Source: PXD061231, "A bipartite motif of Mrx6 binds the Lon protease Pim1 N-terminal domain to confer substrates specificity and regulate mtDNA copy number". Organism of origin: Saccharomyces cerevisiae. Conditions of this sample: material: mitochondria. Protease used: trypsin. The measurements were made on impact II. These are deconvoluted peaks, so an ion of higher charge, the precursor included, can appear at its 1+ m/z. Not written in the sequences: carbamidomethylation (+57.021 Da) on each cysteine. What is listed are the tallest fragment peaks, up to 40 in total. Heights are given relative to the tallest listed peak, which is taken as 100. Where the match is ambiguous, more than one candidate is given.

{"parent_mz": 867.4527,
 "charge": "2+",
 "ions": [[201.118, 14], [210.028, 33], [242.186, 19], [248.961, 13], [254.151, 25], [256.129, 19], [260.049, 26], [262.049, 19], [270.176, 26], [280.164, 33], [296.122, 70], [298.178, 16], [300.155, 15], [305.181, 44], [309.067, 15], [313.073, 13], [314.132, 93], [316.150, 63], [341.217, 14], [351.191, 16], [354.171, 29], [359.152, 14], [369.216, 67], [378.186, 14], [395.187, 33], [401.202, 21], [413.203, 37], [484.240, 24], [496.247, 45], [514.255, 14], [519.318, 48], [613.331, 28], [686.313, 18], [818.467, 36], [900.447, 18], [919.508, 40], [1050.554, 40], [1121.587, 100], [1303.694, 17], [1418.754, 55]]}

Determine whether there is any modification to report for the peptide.
No, none to report.

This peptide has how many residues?
17 residues.

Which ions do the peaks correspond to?
* 305.181 = y3
* 519.318 = y5
* 818.467 = y8
* 919.508 = y9
* 1050.554 = y10
* 1121.587 = y11
* 1418.754 = y14
* 316.150 = b3
* 413.203 = b4
* 514.255 = b5
* 613.331 = b6
* 1303.694 = y13-H2O
* 395.187 = b4-H2O
* 496.247 = b5-H2O
* 280.164 = internal PTV-H2O
* 296.122 = internal DPT-H2O
* 298.178 = internal PTV
* 300.155 = internal GEL
* 314.132 = internal DPT
* 369.216 = internal PTVA
* 401.202 = internal TGEL

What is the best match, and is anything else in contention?
SIDPTVAMTGELTLTGK
Match confidence: 99%